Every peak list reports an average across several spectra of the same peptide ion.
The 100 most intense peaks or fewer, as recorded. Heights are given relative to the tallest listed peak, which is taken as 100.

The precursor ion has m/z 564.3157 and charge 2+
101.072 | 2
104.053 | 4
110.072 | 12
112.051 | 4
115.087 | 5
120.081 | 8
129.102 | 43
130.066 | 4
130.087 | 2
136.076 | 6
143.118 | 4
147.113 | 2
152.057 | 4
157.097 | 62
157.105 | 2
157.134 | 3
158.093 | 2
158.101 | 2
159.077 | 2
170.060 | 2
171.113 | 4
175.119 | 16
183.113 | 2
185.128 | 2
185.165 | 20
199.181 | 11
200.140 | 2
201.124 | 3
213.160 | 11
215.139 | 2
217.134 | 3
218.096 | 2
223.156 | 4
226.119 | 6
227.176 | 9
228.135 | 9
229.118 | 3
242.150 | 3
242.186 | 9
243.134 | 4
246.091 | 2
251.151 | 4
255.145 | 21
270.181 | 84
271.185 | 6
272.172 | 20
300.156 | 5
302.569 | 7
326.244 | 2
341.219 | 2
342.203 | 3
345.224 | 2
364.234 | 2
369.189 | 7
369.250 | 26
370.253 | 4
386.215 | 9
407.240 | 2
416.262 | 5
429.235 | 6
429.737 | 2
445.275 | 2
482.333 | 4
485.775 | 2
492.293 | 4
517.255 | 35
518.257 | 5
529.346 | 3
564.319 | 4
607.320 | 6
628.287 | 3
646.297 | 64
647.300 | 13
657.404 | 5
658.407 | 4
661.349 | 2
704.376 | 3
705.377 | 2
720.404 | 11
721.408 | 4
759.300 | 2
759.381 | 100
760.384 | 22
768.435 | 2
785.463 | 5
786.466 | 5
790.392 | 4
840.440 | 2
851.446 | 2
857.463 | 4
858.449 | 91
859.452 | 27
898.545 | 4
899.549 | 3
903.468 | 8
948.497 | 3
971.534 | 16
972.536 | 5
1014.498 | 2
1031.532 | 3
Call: (carb)-LIVIEMNPR
Probability correct: 99%
Alternative assignments: none close
Elemental formula: C49H86N14O14S
Calculated mass: 1126.6169 Da
Source protein: Carbamoyl phosphate synthase large chain (carB, P00968)
Marked peaks:
y1 175.12
y2 272.17
y3 386.22
y4 517.26
y5 646.30
y6 759.38
y7 858.45
y8 971.53
b1 157.10
b2 270.18
b3 369.25
b4 482.33
y1-H2O 157.11
y1-NH3 158.09
y2-NH3 255.15
y3-NH3 369.19
y5-H2O 628.29
y7-H2O 840.44
a1 129.10
a2 242.19
precursor²⁺ 564.32
internal IV-CO 185.17
internal IV 213.16
internal IE-CO 215.14
internal MN-CO 218.10
internal IE 243.13
internal MN 246.09
internal IVI 326.24
internal VIE 342.20
M immonium 104.05
b2 iso1 271.19
b3 iso1 370.25
y4 iso1 518.26
y5 iso1 647.30
y6 iso1 760.38
y7 iso1 859.45
y8 iso1 972.54

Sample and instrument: Derived from Escherichia coli. For these spectra the fragmentation method was HCD.